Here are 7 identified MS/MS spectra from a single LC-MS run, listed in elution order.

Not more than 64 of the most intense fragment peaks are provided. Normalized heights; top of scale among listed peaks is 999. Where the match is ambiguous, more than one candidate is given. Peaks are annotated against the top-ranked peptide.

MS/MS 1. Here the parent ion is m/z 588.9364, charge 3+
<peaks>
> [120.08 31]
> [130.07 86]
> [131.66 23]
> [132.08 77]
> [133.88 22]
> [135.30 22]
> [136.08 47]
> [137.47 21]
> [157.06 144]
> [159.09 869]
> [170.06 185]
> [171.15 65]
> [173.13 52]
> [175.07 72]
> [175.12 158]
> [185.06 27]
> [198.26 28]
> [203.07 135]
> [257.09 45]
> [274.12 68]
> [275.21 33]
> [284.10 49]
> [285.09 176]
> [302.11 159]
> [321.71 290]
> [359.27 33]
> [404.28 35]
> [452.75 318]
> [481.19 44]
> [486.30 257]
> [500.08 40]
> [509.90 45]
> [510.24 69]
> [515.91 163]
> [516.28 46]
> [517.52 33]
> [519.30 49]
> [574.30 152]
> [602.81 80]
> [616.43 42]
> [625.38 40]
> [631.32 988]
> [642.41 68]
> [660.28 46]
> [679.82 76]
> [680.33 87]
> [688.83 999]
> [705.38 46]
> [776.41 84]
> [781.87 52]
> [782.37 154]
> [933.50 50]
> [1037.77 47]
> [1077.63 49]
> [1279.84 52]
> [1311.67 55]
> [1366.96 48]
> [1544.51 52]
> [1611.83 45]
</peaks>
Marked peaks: 120.08 immonium F | 159.09 immonium W | 175.07 a2 | 175.12 y1 | 185.06 b2-H2O | 203.07 b2 | 274.12 int DW-CO | 302.11 int DW | 321.71 y5^2 | 452.75 y7^2 | 486.30 y4 | 574.30 y10^2 | 602.81 y11^2 | 625.38 y5-NH3 | 631.32 y12^2 | 642.41 y5 | 679.82 y13-H2O^2 | 680.33 y13-H2O^2 13C | 688.83 y13^2 | 781.87 y14^2
Suggested sequence: SDWDGGGADFDRPLTR
Certainty: 99%

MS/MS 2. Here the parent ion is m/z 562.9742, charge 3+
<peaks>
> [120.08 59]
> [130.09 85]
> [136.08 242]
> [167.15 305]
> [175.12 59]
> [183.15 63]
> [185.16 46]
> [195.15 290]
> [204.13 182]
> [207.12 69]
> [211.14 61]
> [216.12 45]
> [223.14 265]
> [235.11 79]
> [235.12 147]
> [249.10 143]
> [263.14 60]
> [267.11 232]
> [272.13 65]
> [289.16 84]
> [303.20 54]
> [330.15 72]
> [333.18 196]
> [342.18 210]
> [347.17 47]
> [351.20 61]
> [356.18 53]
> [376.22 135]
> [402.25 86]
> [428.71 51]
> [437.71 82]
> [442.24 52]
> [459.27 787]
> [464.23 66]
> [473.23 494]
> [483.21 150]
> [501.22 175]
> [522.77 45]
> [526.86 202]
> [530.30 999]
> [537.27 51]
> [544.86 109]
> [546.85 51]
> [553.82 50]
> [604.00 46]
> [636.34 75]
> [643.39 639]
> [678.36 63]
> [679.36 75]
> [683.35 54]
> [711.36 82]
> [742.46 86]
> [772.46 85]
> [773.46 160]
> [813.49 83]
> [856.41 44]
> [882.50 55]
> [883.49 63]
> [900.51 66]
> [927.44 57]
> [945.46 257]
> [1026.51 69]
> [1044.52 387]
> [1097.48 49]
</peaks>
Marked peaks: 136.08 immonium Y | 175.12 y1 | 183.15 int PI-CO | 207.12 int HP-CO | 211.14 int PI | 235.11 int YA | 235.12 int HP | 249.10 b2-H2O | 267.11 b2 | 272.13 y3-NH3 | 289.16 y3 | 347.17 b6-H2O^2 | 356.18 b6^2 | 402.25 y4 | 428.71 b7-H2O^2 | 437.71 b7^2 | 442.24 y5-NH3 | 459.27 y5 | 464.23 b8-H2O^2 | 473.23 b8^2 | 483.21 b4-H2O | 501.22 b4 | 522.77 b9^2 | 530.30 y6 | 643.39 y7 | 679.36 int PHPIYA | 711.36 b6 | 742.46 y8 | 813.49 y9 | 856.41 b7-H2O | 927.44 b8-H2O | 945.46 b8 | 1026.51 b9-H2O | 1044.52 b9
Suggested sequence: EHPHPIYAVIAGLGGR
Certainty: 99%

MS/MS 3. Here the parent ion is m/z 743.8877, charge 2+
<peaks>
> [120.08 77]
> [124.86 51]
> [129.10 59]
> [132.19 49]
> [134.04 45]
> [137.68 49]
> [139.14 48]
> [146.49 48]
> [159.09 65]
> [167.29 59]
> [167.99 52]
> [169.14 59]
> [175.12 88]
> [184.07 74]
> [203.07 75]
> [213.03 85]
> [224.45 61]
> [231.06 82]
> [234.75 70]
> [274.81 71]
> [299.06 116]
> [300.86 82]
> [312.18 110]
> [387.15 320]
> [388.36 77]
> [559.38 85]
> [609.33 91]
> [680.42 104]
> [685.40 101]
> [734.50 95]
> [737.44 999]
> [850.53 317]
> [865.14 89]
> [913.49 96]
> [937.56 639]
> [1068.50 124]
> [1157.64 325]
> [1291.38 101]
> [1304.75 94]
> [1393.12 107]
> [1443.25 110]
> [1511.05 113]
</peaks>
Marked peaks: 175.12 y1 | 203.07 a2 | 231.06 b2 | 312.18 y2 | 387.15 b4 | 680.42 y6 | 737.44 y7 | 850.53 y8 | 937.56 y9 | 1157.64 y11
Suggested sequence: DDVGYSIGALAIHR
Certainty: 99%

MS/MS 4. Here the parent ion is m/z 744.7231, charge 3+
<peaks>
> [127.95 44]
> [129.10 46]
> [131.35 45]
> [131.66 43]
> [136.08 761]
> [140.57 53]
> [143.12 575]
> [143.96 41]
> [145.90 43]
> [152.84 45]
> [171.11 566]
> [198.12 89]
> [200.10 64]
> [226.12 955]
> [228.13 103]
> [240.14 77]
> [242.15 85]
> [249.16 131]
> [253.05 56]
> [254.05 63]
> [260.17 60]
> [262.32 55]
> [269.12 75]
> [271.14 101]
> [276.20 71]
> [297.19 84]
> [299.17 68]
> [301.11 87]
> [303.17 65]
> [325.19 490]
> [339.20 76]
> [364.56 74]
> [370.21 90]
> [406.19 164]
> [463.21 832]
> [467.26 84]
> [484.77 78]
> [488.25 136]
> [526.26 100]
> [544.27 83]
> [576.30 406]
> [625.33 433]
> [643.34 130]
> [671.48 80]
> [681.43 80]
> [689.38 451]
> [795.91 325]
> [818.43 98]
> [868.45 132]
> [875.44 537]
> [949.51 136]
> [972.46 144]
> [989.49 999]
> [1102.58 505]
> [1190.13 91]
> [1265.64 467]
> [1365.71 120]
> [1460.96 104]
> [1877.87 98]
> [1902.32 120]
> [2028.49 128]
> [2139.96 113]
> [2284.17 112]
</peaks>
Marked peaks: 129.10 y1-H2O | 136.08 immonium Y | 143.12 a2 | 171.11 b2 | 198.12 int PQ-CO | 200.10 int AGA | 226.12 int PQ | 228.13 int QV | 242.15 b3 | 299.17 b4 | 301.11 int NGE | 325.19 int VPQ | 370.21 b5 | 406.19 y4 | 463.21 y5 | 488.25 int PQVY | 526.26 b7-H2O | 544.27 b7 | 576.30 y6 | 625.33 b8-H2O | 643.34 b8 | 689.38 y7 | 818.43 y8 | 868.45 b10 | 875.44 y9 | 949.51 b11-H2O | 972.46 y10-NH3 | 989.49 y10 | 1102.58 y11 | 1265.64 y12
Suggested sequence: AVAGASSVPQVYINGELIGGSDK
Certainty: 99%

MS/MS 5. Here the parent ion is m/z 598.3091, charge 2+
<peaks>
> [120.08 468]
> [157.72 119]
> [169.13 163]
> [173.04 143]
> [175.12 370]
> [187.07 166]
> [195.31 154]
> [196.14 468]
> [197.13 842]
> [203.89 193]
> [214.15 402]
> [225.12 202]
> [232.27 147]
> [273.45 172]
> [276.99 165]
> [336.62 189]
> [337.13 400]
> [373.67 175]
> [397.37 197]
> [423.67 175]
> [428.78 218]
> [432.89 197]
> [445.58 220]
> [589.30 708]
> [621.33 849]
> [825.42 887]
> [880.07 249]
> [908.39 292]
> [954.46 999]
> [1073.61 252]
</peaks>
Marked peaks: 120.08 immonium F | 175.12 y1 | 187.07 int EG | 214.15 a2 | 225.12 b2-NH3 | 589.30 precursor-H2O^2 | 621.33 y5 | 825.42 y7 | 954.46 y8
Suggested sequence: QIEGFGELFR
Certainty: 90%

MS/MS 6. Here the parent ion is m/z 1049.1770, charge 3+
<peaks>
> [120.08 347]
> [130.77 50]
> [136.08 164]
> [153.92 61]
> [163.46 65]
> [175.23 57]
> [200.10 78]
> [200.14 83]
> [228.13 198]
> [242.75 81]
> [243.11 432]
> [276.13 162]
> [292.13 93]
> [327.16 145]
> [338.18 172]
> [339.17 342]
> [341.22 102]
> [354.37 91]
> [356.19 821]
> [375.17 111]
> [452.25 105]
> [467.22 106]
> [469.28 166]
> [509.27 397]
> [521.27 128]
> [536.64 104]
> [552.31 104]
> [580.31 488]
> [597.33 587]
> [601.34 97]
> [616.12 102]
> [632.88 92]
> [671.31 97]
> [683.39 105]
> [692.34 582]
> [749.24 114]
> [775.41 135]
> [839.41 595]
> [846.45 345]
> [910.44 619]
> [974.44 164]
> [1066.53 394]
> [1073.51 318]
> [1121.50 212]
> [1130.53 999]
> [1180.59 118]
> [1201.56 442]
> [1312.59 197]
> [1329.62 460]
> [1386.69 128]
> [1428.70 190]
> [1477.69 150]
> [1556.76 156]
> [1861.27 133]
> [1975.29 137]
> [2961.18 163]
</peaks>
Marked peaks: 120.08 immonium F | 136.08 immonium Y | 200.10 int QA | 200.14 int NI-CO | 228.13 int NI | 243.11 b2 | 276.13 int FQ | 292.13 int AGY | 327.16 int PTQ | 338.18 b3-H2O | 339.17 b3-NH3 | 341.22 int NIL | 356.19 b3 | 375.17 int NM(+15.99)I | 452.25 b4-NH3 | 469.28 b4 | 509.27 b5-NH3 | 521.27 y4 | 580.31 b6-NH3 | 597.33 b6 | 692.34 y6 | 775.41 y7-CH4SO | 839.41 y7 | 846.45 y8-CH4SO | 910.44 y8 | 1066.53 y10-CH4SO | 1073.51 y9 | 1130.53 y10 | 1201.56 y11 | 1312.59 y12-NH3 | 1329.62 y12 | 1428.70 y13 | 1556.76 y14
Suggested sequence: QNILGAPTQSNGNFFQVQAGYAFGNNM(+15.99)IK
Certainty: 99%

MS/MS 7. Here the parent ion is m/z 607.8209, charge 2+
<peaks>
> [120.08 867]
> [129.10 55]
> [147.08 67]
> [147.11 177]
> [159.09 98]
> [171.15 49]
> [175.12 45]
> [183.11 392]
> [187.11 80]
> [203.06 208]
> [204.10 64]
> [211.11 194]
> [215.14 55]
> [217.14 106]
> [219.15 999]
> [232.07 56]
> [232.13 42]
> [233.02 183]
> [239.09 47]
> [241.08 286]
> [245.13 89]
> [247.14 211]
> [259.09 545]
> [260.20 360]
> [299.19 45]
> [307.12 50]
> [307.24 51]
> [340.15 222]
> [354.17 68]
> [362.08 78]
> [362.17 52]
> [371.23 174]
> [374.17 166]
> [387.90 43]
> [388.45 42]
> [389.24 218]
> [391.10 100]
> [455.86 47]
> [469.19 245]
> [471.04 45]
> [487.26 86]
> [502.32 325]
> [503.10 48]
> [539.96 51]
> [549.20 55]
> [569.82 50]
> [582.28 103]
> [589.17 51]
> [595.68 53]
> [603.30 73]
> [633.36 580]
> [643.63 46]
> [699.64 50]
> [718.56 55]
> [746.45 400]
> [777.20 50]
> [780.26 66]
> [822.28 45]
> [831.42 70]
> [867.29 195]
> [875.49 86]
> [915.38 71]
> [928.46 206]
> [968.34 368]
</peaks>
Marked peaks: 129.10 y1-H2O | 147.11 y1 | 183.11 a2 | 211.11 b2 | 260.20 y2 | 340.15 b3 | 371.23 y3-H2O | 374.17 int ELM | 389.24 y3 | 469.19 b4 | 487.26 int ELML | 502.32 y4 | 582.28 b5 | 633.36 y5 | 746.45 y6 | 875.49 y7
Suggested sequence: (-17.03)-QVEELMLELK
Certainty: 99%

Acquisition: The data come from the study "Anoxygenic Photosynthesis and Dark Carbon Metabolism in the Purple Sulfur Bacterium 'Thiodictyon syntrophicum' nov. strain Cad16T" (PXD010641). The analysed material came from Candidatus Thiodictyon syntrophicum str. Cad16. Purple sulfur bacterium str. Cad16T cultures were incubated in dialysis bags in the Lake Cadagno chemocline for three months. Samples were taken during day (light) and night (dark) to compare the proteome by label-free quantitative proteomics. Cell pellets lysed in sodium deoxycholate, sonicated, digested with iST kit; nanoLC C18 column, Q Exactive DDA, label-free quantification with MaxQuant. Sample conditions: strain: Cad16T; genome: GCA_002813775.1; material: cells from in situ dialysis bag culture; medium: autotrophic Pfennig's medium II; setting: Lake Cadagno chemocline, in situ. Cleavage enzyme: trypsin. Setup: Q Exactive, HCD.